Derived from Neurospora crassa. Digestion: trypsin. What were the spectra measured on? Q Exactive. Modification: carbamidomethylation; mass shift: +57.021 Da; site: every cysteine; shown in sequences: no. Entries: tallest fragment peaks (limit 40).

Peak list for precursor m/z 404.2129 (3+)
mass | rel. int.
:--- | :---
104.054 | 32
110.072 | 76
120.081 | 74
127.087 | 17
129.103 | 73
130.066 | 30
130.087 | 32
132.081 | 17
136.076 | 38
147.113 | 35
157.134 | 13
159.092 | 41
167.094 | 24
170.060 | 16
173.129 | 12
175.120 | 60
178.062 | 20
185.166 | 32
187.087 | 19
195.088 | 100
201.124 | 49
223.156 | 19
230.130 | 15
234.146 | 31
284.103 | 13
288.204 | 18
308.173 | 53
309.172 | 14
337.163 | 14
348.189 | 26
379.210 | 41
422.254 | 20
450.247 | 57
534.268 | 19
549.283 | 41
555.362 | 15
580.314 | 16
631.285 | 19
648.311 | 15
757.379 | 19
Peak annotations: {"147.113": "y1", "234.146": "y2", "348.189": "y3", "534.268": "y4", "648.311": "y5", "195.088": "b2", "308.173": "b3", "379.210": "b4", "450.247": "b5", "129.103": "y1-18", "130.087": "y1-17", "631.285": "y5-17", "167.094": "a2", "422.254": "a5", "110.072": "H immonium", "159.092": "W immonium"}
Proposed sequence: GHIAALNWNSK
Match confidence: highly likely
Formula: C54H83N17O15
Calculated monoisotopic mass: 1209.6255 Da
Precursor mass error: -7.1 ppm
Matched intensity: 52%
Cleavages seen: 9 of 10
From protein: Udp-glucose 4-epimerase (NCU05133, Q1K5A4)
Neutral mass: 1209.617 Da
Order taken from the database: G1-H2